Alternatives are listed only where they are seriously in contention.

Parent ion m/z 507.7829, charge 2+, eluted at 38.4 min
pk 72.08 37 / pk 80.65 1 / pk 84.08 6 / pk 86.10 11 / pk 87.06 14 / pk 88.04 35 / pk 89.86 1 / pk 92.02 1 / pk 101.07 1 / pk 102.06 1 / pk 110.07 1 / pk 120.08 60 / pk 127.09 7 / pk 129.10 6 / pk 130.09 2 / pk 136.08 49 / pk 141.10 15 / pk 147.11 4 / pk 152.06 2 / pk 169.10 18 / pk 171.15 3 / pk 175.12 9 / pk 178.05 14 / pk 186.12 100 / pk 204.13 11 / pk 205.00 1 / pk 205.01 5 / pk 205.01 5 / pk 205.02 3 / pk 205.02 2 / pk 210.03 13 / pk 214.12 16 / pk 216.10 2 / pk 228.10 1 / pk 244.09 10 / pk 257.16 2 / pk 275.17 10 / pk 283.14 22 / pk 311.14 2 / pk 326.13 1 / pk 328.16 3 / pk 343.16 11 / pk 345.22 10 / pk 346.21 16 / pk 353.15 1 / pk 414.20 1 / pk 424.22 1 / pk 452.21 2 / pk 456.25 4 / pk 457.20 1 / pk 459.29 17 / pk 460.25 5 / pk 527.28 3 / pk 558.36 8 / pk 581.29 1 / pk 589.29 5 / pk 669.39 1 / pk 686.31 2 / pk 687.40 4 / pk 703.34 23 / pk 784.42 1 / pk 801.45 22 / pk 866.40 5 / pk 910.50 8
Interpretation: NVNEVIAAGK
Posterior probability: 0.99
Elemental formula: C43H75N13O15 | Precursor mass error: +0.7 ppm | Explained intensity: 49% | Cleavages seen: 8 of 9 | Measured neutral mass: 1013.551 Da
Annotated peaks: imm V at 72.08, imm K-17 at 84.08, imm L/I at 86.10, a1 at 87.06, imm E at 102.06, y1-18 at 129.10, y1-17 at 130.09, y1 at 147.11, a2 at 186.12, y2 at 204.13, b2 at 214.12, internal-NE-28 at 216.10, internal-NE at 244.09, y3-18 at 257.16, y3 at 275.17, b3-17 at 311.14, b3 at 328.16, internal-VNE at 343.16, y4 at 346.21, internal-NEVI at 456.25, b4 at 457.20, y5 at 459.29, y6 at 558.36, y7-18 at 669.39, y7 at 687.40, y8-17 at 784.42, y8 at 801.45

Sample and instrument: Proteins were cut into peptides with trypsin. Source instrument: Q Exactive.